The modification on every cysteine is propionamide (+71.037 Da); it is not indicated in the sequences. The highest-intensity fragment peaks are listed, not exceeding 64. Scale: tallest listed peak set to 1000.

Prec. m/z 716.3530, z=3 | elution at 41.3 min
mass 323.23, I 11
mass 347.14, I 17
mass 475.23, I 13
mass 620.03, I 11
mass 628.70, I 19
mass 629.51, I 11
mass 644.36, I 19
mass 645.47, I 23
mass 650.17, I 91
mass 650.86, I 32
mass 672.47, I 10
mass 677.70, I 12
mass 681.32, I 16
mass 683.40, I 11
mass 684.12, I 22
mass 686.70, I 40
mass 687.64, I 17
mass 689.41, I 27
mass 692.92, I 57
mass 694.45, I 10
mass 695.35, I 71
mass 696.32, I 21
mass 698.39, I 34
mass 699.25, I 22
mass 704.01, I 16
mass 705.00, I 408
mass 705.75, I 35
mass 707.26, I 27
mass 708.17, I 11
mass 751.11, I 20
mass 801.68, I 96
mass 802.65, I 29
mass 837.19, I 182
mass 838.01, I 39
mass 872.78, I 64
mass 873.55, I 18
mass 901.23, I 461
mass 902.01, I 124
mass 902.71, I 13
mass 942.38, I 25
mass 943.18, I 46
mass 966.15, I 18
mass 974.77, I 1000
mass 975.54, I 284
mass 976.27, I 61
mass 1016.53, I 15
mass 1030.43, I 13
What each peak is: {"y(6)": 645.47, "y(14)²⁺": 801.68, "y(15)²⁺": 837.19, "y(16)²⁺": 872.78, "y(17)²⁺": 901.23, "y(18)²⁺": 974.77, "y(18)³⁺": 650.17, "y(19)³⁺": 692.92, "b(12)²⁺": 650.86}
Suggested sequence: AQM(ox)GAATFTIYESDGATLRK (prob. 0.90)
Elemental formula: C92H147N25O32S
Calculated monoisotopic mass: 2146.0365 Da
Precursor mass error: +0.3 ppm
Share of listed intensity explained: 55%
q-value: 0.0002
Measured neutral mass: 2146.037 Da
Residues the ladder does not order: T7-E12, S13-D14, G15-K20

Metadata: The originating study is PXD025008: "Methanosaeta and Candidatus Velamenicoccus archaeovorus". Sample details: run type: fraction series; organism: Methanosaeta and Candidatus Velamenicoccus archaeovorus (enrichment culture); material: cells; medium: methanogenic medium with limonene as carbon source; extract: 10 000 S pellet (10kS cells); fraction: gel slice 02. The peptides come from proteins digested with trypsin. Spectra were acquired by CID fragmentation; the instrument was LTQ Orbitrap Velos. Low-resolution MS/MS; allow 0.5 m/z on fragment masses.